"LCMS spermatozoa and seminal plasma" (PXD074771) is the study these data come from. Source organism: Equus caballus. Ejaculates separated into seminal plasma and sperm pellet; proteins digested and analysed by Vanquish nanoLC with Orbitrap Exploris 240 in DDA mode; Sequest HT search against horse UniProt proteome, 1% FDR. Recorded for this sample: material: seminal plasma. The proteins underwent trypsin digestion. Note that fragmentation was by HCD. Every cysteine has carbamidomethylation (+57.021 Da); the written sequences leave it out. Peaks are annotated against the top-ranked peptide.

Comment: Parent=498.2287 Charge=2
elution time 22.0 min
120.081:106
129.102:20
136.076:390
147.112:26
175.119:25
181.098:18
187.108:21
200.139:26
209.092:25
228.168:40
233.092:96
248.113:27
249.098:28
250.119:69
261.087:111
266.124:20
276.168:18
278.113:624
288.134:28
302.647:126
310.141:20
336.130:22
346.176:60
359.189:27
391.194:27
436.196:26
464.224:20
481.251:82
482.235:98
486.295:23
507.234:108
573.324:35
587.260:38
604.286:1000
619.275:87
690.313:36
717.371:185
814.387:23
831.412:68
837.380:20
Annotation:
  147.112 y1
  619.275 y5
  310.141 y5^2
  690.313 y6
  837.380 y7
  129.102 y1-18
  288.134 b3-18
  587.260 b6-18
  120.081 immonium F
Matches:
* ASFAPMEDK - 0.90
Chemical formula: C43H66N10O15S | Theoretical neutral mass: 994.4430 Da | Precursor error: -0.1 ppm | Intensity explained: 10% | Backbone bonds with an ion: 4 of 8 | From protein: Outer dense fiber protein 2 (ODF2, A0A3Q2H439) | Organism: Equus caballus | Precursor neutral mass: 994.443 Da
Probably mixed in: YNLPACTR (2+, m/z 497.74): y1 175.119, y2 276.168, b2 278.113, y3 436.196, y4 507.234, y5 604.286, y6 717.371, y7 831.412